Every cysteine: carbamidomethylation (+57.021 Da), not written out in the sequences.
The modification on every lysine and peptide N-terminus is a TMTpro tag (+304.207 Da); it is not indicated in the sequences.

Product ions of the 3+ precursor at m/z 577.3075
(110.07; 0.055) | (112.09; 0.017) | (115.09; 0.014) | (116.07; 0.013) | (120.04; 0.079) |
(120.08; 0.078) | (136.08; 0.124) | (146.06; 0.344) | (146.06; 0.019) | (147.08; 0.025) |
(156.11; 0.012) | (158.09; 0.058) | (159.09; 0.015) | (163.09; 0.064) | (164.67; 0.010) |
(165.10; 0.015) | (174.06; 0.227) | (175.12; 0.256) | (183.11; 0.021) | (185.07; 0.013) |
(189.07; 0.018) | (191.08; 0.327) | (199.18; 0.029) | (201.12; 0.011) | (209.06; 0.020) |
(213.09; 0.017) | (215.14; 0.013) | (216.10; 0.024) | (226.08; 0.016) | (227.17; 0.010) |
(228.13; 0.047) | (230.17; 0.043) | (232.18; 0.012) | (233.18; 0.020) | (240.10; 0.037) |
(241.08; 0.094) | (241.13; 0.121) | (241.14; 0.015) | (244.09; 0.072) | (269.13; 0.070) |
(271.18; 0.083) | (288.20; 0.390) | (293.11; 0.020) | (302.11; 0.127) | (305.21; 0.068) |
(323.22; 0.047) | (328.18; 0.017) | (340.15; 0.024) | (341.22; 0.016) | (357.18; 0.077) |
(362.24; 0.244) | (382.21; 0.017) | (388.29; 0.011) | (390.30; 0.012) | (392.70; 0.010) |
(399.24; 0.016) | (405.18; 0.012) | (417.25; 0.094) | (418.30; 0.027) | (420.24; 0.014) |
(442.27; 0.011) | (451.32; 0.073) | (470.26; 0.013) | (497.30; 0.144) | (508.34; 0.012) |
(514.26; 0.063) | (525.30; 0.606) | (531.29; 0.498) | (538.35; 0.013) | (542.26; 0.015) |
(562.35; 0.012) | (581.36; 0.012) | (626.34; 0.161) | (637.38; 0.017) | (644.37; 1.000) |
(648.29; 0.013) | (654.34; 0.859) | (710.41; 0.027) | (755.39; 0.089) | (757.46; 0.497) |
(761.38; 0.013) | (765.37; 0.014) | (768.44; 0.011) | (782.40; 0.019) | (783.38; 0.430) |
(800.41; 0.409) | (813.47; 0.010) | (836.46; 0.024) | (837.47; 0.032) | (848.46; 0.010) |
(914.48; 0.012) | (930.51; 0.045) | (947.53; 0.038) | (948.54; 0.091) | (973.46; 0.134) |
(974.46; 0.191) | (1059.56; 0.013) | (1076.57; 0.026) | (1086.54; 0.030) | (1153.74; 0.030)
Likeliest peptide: GYEEW(+3.99)LLNEIR
Probability correct: 0.90
Modifications: oxidation to kynurenine on W5
Chemical formula: C72[13C]7H121N17[15N]2O24
Error: -0.0 ppm
Intensity explained: 67%
Bonds covered: 10 of 10
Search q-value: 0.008
Protein match: Alpha-actinin-2 (LOC103049266, A0A9F2WJN7)
Residues: 312-322
Taxon: Python bivittatus
Order taken from the database: none
Peak annotations: 112.09 -> imm(R-NH3), 136.08 -> imm(Y), 158.09 -> y1-NH3, 159.09 -> imm(W), 175.12 -> y1, 199.18 -> int LL-CO, 216.10 -> int NE-CO, 226.08 -> int NE-H2O, 227.17 -> int LL, 228.13 -> int LN, 244.09 -> int NE, 271.18 -> y2-NH3, 288.20 -> y2, 293.11 -> int YE, 305.21 -> whole tag, 341.22 -> int LLN, 357.18 -> int LNE, 362.24 -> b1, 399.24 -> y3-H2O, 417.25 -> y3, 470.26 -> int LLNE, 497.30 -> a2, 514.26 -> y4-NH3, 525.30 -> b2, 531.29 -> y4, 626.34 -> a3, 644.37 -> y5, 654.34 -> b3, 755.39 -> a4, 757.46 -> y6, 765.37 -> b4-H2O, 783.38 -> b4, 930.51 -> y7-NH3, 947.53 -> y7, 973.46 -> b5, 1059.56 -> y8-NH3, 1076.57 -> y8, 1086.54 -> b6

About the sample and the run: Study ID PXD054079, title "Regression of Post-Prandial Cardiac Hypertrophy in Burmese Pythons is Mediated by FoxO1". Source organism: Python bivittatus. Sample details: material: heart ventricle tissue; mixed: pooled feeding timepoints (TMT multiplex). enzyme=trypsin. For these measurements the instrument was Q Exactive HF-X. Note that fragments of known charge are reported as if singly charged.